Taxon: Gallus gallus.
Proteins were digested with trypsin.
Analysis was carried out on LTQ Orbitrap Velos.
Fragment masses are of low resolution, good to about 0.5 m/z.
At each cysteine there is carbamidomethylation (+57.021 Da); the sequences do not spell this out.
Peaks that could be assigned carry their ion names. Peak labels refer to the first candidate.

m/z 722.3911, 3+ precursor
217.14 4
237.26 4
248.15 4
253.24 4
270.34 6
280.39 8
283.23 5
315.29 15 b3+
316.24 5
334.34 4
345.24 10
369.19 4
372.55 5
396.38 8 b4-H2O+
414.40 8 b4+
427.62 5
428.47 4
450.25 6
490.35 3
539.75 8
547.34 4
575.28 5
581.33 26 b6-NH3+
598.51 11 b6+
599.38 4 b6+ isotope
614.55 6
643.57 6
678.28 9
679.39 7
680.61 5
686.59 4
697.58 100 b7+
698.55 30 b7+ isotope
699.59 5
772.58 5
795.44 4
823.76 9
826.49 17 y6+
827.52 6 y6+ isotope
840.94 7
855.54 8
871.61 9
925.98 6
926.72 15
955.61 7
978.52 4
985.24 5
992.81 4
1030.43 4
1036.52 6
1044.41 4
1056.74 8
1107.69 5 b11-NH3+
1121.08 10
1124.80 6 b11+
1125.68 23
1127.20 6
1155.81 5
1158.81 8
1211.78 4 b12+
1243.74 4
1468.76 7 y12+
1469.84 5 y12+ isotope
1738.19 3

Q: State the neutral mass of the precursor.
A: 2164.151 Da, the result of (m/z minus 1.00728) times 3.

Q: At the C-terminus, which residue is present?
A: Residue: arginine (R).

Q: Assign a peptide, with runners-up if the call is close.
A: NSIVALVENLASKEPYYVR, firm, 99%

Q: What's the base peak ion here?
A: The peak at m/z 697.58 is the ion b7+, which here means the first 7 residues (NSIVALV), charge 1+.

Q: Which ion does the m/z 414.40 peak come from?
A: The peak at m/z 414.40 is b4+: the first 4 residues (NSIV), charge 1+.

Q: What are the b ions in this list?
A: b3, b4, b6, b7, b11 and b12.